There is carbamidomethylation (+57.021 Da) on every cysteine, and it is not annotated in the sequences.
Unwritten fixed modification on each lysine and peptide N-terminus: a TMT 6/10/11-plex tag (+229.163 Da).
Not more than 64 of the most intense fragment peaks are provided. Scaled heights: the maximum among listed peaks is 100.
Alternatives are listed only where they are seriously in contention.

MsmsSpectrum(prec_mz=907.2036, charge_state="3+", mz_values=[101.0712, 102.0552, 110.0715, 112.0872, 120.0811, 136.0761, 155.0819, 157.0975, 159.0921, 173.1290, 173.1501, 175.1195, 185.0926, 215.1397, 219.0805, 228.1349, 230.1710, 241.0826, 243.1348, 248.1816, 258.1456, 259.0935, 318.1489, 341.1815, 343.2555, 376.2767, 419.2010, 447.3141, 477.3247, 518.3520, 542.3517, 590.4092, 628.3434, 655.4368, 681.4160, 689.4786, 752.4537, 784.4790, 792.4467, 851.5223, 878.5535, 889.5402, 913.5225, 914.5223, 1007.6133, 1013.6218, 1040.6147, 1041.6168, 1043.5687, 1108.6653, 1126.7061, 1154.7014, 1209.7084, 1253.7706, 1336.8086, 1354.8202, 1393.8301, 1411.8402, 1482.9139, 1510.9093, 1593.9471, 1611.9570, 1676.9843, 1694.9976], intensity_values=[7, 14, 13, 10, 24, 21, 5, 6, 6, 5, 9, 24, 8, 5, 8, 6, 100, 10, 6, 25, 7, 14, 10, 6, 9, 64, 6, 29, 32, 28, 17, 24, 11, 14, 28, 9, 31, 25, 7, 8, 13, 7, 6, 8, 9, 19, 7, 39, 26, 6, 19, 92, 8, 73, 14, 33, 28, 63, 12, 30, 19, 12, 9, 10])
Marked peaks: 120.0811 -> imm F, 136.0761 -> imm Y, 157.0975 -> int. GV, 228.1349 -> int. GVA, 230.1710 -> intact tag, 258.1456 -> int. VTG, 376.2767 -> y_1, 447.3141 -> y_2, 518.3520 -> y_3, 681.4160 -> y_4, 752.4537 -> y_5, 851.5223 -> y_6, 878.5535 -> b_4, 1007.6133 -> y_8, 1013.6218 -> a_5, 1041.6168 -> b_5, 1108.6653 -> y_9, 1126.7061 -> a_6, 1154.7014 -> b_6, 1209.7084 -> y_10, 1253.7706 -> b_7, 1336.8086 -> b_8-H2O, 1354.8202 -> b_8, 1393.8301 -> b_9-H2O, 1411.8402 -> b_9, 1482.9139 -> a_10, 1510.9093 -> b_10, 1593.9471 -> b_11-H2O, 1611.9570 -> b_11, 1694.9976 -> b_12-H2O
Putative peptide: KGFSYLVTGVTTVGVAYAAK
Confidence: high
Mods: only the fixed ones
Chemical formula: C119[13C]12H210N25[15N]3O33
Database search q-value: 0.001
Precursor neutral mass: 2718.589 Da

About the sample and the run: The sample was sourced from Homo sapiens. Experimental condition: strain: iPSC line with NKX2-1 GFP and SFTPC tdTomato reporters; material: iPSC-derived alveolar epithelial type 2 cells; genotype: doxycycline-inducible KRAS G12D in AAVS1; extract: whole proteome; tmt mix: doxycycline vs vehicle. The proteins underwent trypsin digestion. Analysis was carried out on Q Exactive HF-X. Peaks come from MaxQuant's processed lists, in which most multiply charged fragments are given as 1+.